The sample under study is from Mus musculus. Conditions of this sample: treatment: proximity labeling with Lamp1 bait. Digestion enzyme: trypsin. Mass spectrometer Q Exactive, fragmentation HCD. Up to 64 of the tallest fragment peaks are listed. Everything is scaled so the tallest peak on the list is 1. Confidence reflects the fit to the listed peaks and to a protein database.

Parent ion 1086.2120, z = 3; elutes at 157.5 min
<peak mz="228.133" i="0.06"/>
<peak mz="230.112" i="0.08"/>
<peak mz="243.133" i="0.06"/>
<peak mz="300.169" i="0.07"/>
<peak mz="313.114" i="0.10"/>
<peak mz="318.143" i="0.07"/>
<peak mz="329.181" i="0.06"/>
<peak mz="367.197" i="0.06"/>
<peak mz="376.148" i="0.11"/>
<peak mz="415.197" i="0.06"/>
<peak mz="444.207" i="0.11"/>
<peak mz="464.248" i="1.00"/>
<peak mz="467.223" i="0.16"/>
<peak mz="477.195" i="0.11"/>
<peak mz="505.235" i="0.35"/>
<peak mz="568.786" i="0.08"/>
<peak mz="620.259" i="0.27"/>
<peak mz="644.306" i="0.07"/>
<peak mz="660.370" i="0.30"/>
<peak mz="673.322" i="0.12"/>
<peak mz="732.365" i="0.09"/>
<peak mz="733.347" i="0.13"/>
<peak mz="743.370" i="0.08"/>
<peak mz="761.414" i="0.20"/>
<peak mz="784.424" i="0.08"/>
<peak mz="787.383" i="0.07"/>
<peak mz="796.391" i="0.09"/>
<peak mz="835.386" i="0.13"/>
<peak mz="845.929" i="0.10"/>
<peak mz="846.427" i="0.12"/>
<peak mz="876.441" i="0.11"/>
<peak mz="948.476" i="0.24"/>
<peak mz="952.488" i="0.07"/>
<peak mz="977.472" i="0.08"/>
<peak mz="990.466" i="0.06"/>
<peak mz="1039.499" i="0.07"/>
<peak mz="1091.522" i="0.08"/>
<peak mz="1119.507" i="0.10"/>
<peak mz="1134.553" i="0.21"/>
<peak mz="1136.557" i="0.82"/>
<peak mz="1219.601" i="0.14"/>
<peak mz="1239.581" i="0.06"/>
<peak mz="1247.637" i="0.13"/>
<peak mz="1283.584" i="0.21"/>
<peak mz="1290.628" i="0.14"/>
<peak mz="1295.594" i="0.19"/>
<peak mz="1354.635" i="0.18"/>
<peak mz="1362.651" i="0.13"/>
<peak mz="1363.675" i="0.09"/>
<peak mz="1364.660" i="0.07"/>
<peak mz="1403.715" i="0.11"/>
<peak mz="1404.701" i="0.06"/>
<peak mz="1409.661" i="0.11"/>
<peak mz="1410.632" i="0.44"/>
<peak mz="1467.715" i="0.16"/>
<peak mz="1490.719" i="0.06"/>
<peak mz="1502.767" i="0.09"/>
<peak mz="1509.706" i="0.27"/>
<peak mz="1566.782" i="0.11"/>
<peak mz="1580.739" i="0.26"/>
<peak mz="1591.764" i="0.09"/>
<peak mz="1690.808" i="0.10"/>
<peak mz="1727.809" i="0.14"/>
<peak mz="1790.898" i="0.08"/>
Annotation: 464.248 y4, 1136.557 y10, 660.370 y6, 948.476 b9, 1134.553 b10, 1283.584 y11, 761.414 y7, 1354.635 y12, 467.223 b4, 1467.715 y13, 1219.601 y11-CH4SO, 1290.628 b23-NH3²⁺, 1247.637 b11, 835.386 b8, 1362.651 b12, 846.427 b15²⁺ isotope, 444.207 internal DTQV, 1566.782 y14, 376.148 internal PYD, 477.195 internal PYDT, 876.441 y8, 1403.715 y13-CH4SO, 845.929 b15²⁺, 1591.764 b14, 796.391 b14²⁺, 732.365 b13²⁺, 230.112 internal TQ, 568.786 y10²⁺, 1039.499 y9, 787.383 b14-H2O²⁺, 318.143 internal PGY, 300.169 internal LW, 329.181 internal TQV, 228.133 internal QV, 1239.581 b22-H2O²⁺, 367.197 y3, 415.197 internal WLD
Likeliest peptide: VEHTPDGVLWLDTQVVLAM[Oxidation]PYDTPVPGYK, 0.99
Calculated monoisotopic mass: 3255.6162 Da; Intensity explained: 63%; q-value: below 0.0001; Stretches of unproven order: V1-T4, P5-V8, P24-V25, G27-K29